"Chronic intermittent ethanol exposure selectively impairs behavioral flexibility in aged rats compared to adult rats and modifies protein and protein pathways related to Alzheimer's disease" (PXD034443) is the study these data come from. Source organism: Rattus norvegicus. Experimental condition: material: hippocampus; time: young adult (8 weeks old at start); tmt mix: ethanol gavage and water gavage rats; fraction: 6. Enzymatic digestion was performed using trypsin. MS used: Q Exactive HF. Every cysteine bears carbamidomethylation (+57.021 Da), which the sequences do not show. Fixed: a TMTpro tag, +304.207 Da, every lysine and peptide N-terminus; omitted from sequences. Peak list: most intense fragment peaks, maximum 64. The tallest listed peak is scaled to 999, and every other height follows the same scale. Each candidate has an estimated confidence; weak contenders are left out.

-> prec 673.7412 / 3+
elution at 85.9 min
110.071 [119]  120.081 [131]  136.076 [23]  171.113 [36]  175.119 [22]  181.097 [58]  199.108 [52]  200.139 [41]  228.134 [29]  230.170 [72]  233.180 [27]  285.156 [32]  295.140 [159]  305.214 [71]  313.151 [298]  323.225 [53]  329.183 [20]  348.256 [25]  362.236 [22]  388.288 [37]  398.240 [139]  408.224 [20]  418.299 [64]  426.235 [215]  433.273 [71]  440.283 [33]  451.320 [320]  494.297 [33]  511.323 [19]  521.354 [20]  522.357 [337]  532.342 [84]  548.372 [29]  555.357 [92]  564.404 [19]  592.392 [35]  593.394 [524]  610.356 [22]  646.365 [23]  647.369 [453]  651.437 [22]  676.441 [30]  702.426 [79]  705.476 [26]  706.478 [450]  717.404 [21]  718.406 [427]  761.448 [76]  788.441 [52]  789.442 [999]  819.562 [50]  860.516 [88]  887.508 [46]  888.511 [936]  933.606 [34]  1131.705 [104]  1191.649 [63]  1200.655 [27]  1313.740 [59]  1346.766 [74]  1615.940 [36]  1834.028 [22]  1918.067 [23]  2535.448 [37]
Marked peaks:
- 171.113: int(AV)
- 181.097: int(PT-H2O)
- 199.108: int(PT)
- 200.139: int(NI-CO)
- 228.134: int(NI)
- 295.140: int(PTN-H2O)
- 305.214: cleaved tag
- 313.151: int(PTN)
- 329.183: int(TNI)
- 362.236: b1
- 426.235: int(PTNI)
- 433.273: b2
- 451.320: y1
- 522.357: y2
- 532.342: b3
- 593.394: y3
- 610.356: int(PTNIIA)
- 647.369: b4
- 706.478: y4
- 718.406: b5
- 761.448: a6
- 789.442: b6
- 819.562: y5
- 860.516: a7
- 888.511: b7
- 933.606: y6
- 1131.705: y8
- 1200.655: b10
- 1313.740: b11
Shortlist:
1. GAVDAAVPTNIIAAK - 0.99
Mods: only the fixed ones; Molecular formula: C78[13C]14H157N19[15N]4O26; Bonds covered: 13 of 14; From protein: V-type proton ATPase subunit H (Atp6v1h, A0A8I5ZWI2); Residues: 8-22; Organism: Rattus norvegicus; Observed mass: 2018.202 Da